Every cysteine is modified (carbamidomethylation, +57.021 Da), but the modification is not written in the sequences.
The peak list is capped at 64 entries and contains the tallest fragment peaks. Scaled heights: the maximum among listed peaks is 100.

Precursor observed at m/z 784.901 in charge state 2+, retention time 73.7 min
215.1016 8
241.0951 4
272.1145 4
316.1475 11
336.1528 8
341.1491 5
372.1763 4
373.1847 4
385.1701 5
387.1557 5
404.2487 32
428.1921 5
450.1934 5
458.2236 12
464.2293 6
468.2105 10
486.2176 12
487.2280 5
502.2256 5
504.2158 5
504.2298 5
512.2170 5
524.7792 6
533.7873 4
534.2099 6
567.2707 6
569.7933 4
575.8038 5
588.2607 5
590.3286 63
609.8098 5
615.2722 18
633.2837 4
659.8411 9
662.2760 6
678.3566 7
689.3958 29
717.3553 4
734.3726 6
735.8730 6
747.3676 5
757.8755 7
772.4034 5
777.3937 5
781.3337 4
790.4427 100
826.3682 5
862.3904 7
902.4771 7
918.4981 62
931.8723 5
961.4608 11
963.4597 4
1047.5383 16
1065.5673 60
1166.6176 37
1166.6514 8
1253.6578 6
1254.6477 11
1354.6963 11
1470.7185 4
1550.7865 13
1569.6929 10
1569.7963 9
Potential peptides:
  VDTSTFQTVWSGIK: 99%
Molecular formula: C71H109N17O23; Theoretical neutral mass: 1567.7882 Da; Protein match: Glucosidase 2 subunit beta (PRKCSH, A0A673YR15); Neutral mass: 1567.787 Da; Order not shown by the fragments: V1-D2, S11-K14
Identified fragments: y4 (404.2487) | y5 (590.3286) | y6 (689.3958) | y7 (790.4427) | y8 (918.4981) | y9 (1065.5673) | y10 (1166.6176) | y11 (1253.6578) | y12 (1354.6963) | b2 (215.1016) | b3 (316.1475) | b5 (504.2298) | y9-NH3++ (524.7792) | b4-H2O (385.1701) | b5-H2O (486.2176) | b6-H2O (633.2837) | b8-H2O (862.3904) | b9-H2O (961.4608) | int STF (336.1528) | int VWS (373.1847)

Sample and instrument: Cleavage enzyme: trypsin. Tandem mass spectra were obtained on timsTOF Pro.